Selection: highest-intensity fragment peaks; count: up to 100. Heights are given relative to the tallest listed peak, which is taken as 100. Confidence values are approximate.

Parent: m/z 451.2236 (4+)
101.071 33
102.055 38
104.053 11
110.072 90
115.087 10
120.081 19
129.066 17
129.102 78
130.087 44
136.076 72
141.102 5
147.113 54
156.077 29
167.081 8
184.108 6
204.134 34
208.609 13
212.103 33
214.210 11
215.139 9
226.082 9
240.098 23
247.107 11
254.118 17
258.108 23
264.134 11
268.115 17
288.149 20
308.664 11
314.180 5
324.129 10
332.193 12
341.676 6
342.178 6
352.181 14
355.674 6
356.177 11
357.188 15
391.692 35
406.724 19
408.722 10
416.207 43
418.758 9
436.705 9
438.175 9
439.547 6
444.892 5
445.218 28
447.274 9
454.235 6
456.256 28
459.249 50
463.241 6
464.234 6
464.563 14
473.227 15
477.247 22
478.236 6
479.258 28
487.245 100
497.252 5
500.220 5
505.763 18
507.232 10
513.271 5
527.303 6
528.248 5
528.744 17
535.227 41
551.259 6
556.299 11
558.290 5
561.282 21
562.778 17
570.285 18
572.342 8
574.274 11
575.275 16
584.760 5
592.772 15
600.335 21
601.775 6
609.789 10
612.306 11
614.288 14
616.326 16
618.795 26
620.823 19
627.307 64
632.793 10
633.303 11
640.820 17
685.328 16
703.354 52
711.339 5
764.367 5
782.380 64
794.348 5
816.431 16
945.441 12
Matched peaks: 147.113 -> y1 +K | 614.288 -> y5 | 685.328 -> y6 +A | 782.380 -> y7 +P | 391.692 -> y7++ | 945.441 -> y8 +Y | 473.227 -> y8++ | 601.775 -> y10++ +EQ | 288.149 -> b2 +RM | 416.207 -> b3 +Q | 208.609 -> b3++ | 487.245 -> b4 +A | 600.335 -> b5 +L | 129.102 -> y1-H2O | 130.087 -> y1-NH3 | 764.367 -> y7-H2O | 528.248 -> y9-H2O++ | 528.744 -> y9-NH3++ | 592.772 -> y10-H2O++ | 459.249 -> a4 | 101.071 -> immonium Q | 102.055 -> immonium E | 104.053 -> immonium M | 110.072 -> immonium H | 136.076 -> immonium Y
Match: RMQALEQYPAHENSK [very high]
Modified residues: none; Calculated mass: 1800.8577 Da; Backbone bonds with an ion: 9 of 14; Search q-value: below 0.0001; From protein: mRNA cap guanine-N(7) methyltransferase (Rnmt, Q9D0L8); Position in protein: 403-417; Taxon: Mus musculus; Neutral mass: 1800.865 Da; Residues the ladder does not order: R1-M2, E6-Q7, H11-S14

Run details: The sample was taken from Mus musculus. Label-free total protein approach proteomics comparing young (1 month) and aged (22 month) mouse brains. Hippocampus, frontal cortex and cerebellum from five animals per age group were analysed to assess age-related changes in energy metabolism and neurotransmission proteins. Sample details: strain: C57BL/10J; extract: SDS lysate, MED FASP LysC and trypsin digest. Digested with trypsin. The peptide ions were fragmented by HCD; the mass spectrometer was Q Exactive HF.